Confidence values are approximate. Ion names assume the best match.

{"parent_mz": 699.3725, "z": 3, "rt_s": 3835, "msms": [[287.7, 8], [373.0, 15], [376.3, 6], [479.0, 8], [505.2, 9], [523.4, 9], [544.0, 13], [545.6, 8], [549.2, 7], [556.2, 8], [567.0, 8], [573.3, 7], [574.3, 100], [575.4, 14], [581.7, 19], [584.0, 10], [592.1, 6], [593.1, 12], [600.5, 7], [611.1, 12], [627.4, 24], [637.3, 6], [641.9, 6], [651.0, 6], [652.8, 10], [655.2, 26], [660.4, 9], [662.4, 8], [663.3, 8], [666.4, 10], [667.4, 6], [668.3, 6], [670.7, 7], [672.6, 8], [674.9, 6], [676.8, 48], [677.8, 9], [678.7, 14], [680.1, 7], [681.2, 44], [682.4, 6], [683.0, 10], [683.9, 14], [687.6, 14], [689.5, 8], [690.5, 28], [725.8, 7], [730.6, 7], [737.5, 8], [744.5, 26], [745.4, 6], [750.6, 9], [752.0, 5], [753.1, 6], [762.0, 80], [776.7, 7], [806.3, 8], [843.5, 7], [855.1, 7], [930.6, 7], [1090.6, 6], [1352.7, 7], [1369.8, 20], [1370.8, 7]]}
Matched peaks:
mz,ion
376.3,y1+
744.5,y4+
373.0,y4++
843.5,y5+
584.0,y7++
689.5,b4+
930.6,b6+
1090.6,b7+
627.4,b8++
1352.7,b9+
676.8,b9++
556.2,b3-H2O+ or y3-H2O+
574.3,y3+ or b3+
762.0,y10++ or b10++
745.4,y4+ M+1
Top hit: [TMT6plex]-NTEDLQC[Carbamidomethyl]YVK[Acetyl]PTK[TMT6plex]
How sure: 0.99
Elemental formula: C86[13C]8H152N20[15N]2O29S
Calculated monoisotopic mass: 2095.1025 Da
Precursor mass error: -3.3 ppm
Explained intensity: 41%
Bond coverage: 6 of 12
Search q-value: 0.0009
Source protein: Protein Jade-3 (JADE3, Q92613)
Measured neutral mass: 2095.096 Da

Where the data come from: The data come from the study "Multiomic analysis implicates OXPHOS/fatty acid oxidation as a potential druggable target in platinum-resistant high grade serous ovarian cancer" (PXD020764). The analysed material came from Homo sapiens. Paired high grade serous ovarian cancer cell lines taken from three patients before and after acquiring platinum resistance were treated with carboplatin (8 and 24 hours) or vehicle, in biological triplicate, and profiled by multiomics to find pathways linked to resistance. These runs are the acetylome of the cell lines, multiplexed as six TMT-10plex groups, each with a pooled bridge channel. Conditions of this sample: material: cells; health: high grade serous ovarian cancer; extract: acetyl-lysine peptide enrichment (acetylome); multiplexed conditions: cell line pairs (platinum-sensitive and resistant), carboplatin 8 h, 24 h or vehicle, plus bridge channel. Protease used: trypsin. How were the spectra acquired? On Orbitrap Fusion, using CID. Expect fragment mass errors of up to 0.5 m/z.